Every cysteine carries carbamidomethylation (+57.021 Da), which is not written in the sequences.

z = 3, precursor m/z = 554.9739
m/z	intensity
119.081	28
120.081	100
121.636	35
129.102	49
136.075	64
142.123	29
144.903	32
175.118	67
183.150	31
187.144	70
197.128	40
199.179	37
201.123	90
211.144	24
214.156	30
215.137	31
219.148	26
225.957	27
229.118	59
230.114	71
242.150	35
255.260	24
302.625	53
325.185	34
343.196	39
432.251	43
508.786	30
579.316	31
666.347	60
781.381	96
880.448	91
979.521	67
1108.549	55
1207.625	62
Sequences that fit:
- ITQIVEVVSDFEKR (confidence 99%)
Modifications: none
Elemental formula: C74H123N19O24
Calculated monoisotopic mass: 1661.8988 Da
Error: +0.6 ppm
Protein: RNA helicase (ASPBRDRAFT_117368, A0A1L9UXX7)
Protein positions: 348-361
Organism: Aspergillus brasiliensis
Order not fixed by the main ion series: I1-T2, S9-D10, E12-K13
Assignments:
175.12 → y1
432.25 → y3
579.32 → y4
781.38 → y6
880.45 → y7
979.52 → y8
1108.55 → y9
1207.63 → y10
215.14 → b2
343.20 → b3
197.13 → b2-H2O
325.19 → b3-H2O
187.14 → a2
201.12 → int(VE-CO)
229.12 → int(VE)
230.11 → int(TQ)
242.15 → int(QI)
120.08 → immonium F

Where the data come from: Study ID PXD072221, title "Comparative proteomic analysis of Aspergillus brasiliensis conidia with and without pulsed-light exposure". The sample is from Aspergillus brasiliensis CBS 101740. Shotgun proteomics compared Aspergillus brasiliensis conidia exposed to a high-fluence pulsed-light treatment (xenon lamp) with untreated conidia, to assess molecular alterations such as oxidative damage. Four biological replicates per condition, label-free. Conditions of this sample: strain: CBS 101740; material: conidia; treatment: untreated control; dose: 0 J/cm2. Digested with trypsin. The peptides were measured on Q Exactive HF.